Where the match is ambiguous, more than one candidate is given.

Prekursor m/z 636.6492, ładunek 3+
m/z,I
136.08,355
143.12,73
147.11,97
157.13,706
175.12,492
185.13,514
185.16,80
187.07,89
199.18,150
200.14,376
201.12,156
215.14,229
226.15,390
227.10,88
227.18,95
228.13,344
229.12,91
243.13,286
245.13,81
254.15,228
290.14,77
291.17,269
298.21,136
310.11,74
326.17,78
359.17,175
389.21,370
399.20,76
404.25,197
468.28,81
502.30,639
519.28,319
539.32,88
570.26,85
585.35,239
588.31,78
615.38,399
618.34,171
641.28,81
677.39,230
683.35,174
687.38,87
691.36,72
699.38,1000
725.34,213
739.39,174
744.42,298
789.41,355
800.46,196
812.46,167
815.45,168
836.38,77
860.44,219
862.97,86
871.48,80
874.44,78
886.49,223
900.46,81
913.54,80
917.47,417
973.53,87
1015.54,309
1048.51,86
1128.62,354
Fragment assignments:
y(1) +K 147.11
y(3) +SG 291.17
y(4) +I 404.25
y(5) +D 519.28
y(6) +V 618.34
y(8) +GN 789.41
y(10) +GA 917.47
b(4) 399.20
b(8) 860.44
b(10) +MG 1048.51
a(2) 143.12
Proposed sequence: LGPMLNSFMGAGNVDISGK
Posterior probability: 99%
Mods: none | Chemical formula: C82H134N22O26S2 | Theoretical neutral mass: 1906.9281 Da | Intensity explained: 16% | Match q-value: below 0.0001 | Protein: ATPase GET3 (GET3, Q12154) | Taxon: Saccharomyces cerevisiae | Precursor neutral mass: 1906.926 Da

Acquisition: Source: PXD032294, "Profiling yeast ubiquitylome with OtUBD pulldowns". This one is from Saccharomyces cerevisiae. Sample details: material: whole cell lysate, affinity pulldown eluate; medium: YPD; time: mid-exponential phase. enzyme=trypsin. MS used: Q Exactive.